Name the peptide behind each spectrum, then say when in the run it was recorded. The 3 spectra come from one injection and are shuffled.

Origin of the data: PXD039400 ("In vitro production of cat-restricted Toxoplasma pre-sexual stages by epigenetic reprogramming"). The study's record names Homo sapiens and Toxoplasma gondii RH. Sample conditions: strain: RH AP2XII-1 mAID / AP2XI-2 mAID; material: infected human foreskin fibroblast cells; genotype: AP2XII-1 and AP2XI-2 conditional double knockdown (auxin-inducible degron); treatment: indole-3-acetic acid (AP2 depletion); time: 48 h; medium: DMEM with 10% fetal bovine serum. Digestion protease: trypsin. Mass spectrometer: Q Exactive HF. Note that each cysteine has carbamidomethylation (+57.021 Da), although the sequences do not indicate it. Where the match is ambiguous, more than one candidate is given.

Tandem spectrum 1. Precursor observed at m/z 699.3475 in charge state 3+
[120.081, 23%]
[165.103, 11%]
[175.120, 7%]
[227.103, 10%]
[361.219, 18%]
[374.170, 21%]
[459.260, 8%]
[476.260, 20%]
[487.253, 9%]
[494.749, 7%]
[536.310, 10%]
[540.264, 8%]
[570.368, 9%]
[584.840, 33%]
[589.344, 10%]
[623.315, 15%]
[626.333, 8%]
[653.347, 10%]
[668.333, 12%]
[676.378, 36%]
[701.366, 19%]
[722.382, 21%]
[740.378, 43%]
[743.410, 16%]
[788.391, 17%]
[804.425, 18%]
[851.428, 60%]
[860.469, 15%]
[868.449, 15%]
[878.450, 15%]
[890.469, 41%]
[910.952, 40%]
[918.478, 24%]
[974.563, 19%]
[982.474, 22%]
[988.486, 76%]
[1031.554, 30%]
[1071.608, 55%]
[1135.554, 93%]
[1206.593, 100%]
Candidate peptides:
1. FQPEFLQAFHEVFDSVR (99%)
Peak assignments:
| m/z | ion |
|---|---|
| 120.081 | Imm-F |
| 175.120 | y1 |
| 227.103 | int(PE) |
| 361.219 | y3 |
| 374.170 | int(PEF) |
| 487.253 | int(PEFL) |
| 494.749 | y8²⁺ |
| 623.315 | y5 |
| 722.382 | y6 |
| 851.428 | y7 |
| 910.952 | y15²⁺ |
| 988.486 | y8 |
| 1135.554 | y9 |
| 1206.593 | y10 |
Recorded at 336.6 min

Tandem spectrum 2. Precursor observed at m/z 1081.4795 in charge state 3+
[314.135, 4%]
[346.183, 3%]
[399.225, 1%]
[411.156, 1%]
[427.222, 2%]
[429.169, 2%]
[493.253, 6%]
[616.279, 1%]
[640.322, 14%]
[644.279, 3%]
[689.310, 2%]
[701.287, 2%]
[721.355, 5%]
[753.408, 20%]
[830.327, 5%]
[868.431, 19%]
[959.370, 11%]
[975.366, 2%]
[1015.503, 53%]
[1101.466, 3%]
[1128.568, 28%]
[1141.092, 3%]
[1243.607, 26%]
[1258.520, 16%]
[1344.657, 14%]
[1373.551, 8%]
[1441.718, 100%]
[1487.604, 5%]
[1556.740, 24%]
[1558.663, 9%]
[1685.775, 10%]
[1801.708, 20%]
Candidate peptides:
1. IYDDHGEEGLEN[Deamidated]GGAGADPTDIFDLFFGGGR (98%)
Peak assignments:
| m/z | ion |
|---|---|
| 314.135 | int(DPT) |
| 346.183 | y4 |
| 493.253 | y5 |
| 640.322 | y6 |
| 644.279 | b5 |
| 689.310 | int(PTDIFD) |
| 701.287 | b6 |
| 721.355 | y13²⁺ |
| 753.408 | y7 |
| 830.327 | b7 |
| 868.431 | y8 |
| 959.370 | b8 |
| 1015.503 | y9 |
| 1128.568 | y10 |
| 1243.607 | y11 |
| 1258.520 | b11 |
| 1344.657 | y12 |
| 1373.551 | b12 |
| 1441.718 | y13 |
| 1487.604 | b14 |
| 1556.740 | y14 |
| 1801.708 | b18 |
Recorded at 356.3 min

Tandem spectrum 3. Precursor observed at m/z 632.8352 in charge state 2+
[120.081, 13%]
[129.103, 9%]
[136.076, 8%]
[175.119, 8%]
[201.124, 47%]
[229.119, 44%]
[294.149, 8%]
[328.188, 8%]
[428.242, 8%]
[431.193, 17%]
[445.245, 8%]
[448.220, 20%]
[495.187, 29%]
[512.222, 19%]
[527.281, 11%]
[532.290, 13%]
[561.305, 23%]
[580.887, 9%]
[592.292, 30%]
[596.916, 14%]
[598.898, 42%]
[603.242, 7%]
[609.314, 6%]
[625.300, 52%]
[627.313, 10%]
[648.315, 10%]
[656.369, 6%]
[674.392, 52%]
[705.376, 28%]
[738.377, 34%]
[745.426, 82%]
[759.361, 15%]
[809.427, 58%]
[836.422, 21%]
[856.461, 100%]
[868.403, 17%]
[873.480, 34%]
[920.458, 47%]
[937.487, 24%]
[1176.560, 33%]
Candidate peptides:
1. DLVQALLW[Dioxidation]M[Oxidation]K (90%)
Peak assignments:
| m/z | ion |
|---|---|
| 129.103 | y1-H2O |
| 201.124 | a2 |
| 229.119 | b2 |
| 294.149 | y2 |
| 328.188 | b3 |
| 445.245 | int(LLW[Dioxidation]) |
| 448.220 | y3-CH4SO |
| 495.187 | y3-NH3 |
| 512.222 | y3 |
| 527.281 | b5 |
| 561.305 | y4-CH4SO |
| 625.300 | y4 |
| 674.392 | y5-CH4SO |
| 738.377 | y5 |
| 745.426 | y6-CH4SO |
| 809.427 | y6 |
| 873.480 | y7-CH4SO |
| 920.458 | y7-NH3 |
| 937.487 | y7 |
Recorded at 245.1 min